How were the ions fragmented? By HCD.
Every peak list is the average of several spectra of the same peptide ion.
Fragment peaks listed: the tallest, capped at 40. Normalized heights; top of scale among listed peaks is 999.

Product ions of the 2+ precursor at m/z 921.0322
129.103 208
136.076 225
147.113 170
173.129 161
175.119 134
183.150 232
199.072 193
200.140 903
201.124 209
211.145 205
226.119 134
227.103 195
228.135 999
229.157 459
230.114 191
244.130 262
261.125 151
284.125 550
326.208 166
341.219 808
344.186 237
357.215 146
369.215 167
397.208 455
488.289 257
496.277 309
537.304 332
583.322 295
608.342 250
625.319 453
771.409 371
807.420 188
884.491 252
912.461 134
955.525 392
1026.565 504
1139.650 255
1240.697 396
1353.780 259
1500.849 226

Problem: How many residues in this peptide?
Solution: Residues: 16.

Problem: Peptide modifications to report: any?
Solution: Modifications to report: none.

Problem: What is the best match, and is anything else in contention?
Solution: NILFLTLAAIYAYQVK, probability 99%

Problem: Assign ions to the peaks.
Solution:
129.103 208 y1-H2O
136.076 225 imm Y
147.113 170 y1
173.129 161 unassigned
175.119 134 unassigned
183.150 232 unassigned
199.072 193 unassigned
200.140 903 a2
201.124 209 unassigned
211.145 205 unassigned
226.119 134 unassigned
227.103 195 unassigned
228.135 999 b2
229.157 459 y2-NH3
230.114 191 unassigned
244.130 262 unassigned
261.125 151 unassigned
284.125 550 unassigned
326.208 166 unassigned
341.219 808 b3
344.186 237 unassigned
357.215 146 y3-NH3
369.215 167 unassigned
397.208 455 unassigned
488.289 257 b4
496.277 309 unassigned
537.304 332 y4
583.322 295 unassigned
608.342 250 y5
625.319 453 unassigned
771.409 371 y6
807.420 188 unassigned
884.491 252 y7
912.461 134 unassigned
955.525 392 y8
1026.565 504 y9
1139.650 255 y10
1240.697 396 y11
1353.780 259 y12
1500.849 226 y13

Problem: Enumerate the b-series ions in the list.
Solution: b2, b3 and b4.